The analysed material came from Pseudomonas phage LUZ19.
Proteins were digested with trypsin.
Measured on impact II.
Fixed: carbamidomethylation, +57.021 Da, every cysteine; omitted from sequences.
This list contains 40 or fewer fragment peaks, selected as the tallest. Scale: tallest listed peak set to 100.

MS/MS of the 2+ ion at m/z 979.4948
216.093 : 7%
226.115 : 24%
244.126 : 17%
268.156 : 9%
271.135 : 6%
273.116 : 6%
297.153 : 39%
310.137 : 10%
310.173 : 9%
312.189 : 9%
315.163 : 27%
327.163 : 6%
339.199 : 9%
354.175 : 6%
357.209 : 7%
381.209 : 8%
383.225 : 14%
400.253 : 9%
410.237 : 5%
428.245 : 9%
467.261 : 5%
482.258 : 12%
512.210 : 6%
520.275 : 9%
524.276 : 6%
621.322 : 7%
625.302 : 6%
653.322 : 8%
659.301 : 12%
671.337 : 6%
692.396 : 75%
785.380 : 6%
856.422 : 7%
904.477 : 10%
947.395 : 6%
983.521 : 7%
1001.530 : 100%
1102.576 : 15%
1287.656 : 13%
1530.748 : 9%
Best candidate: AATALGGEGGATPPDPLTAYK (0.99)
Measured neutral mass: 1956.975 Da; Stretches of unproven order: A1-T3, G6-E8, P14-D15, P16-L17, Y20-K21
Marked peaks:
y2	310.173
y3	381.209
y4	482.258
y6	692.396
y8	904.477
y9	1001.530
y10	1102.576
y13	1287.656
y16	1530.748
b3	244.126
b4	315.163
b5	428.245
b8	671.337
b10	785.380
b11	856.422
y9-H2O	983.521
b3-H2O	226.115
b4-H2O	297.153
b5-H2O	410.237
b6-H2O	467.261
b7-H2O	524.276
b8-H2O	653.322
a5	400.253
PPD internal	310.137
PLT internal	312.189
GATP internal	327.163
PPDPL internal	520.275
PPDPLT internal	621.322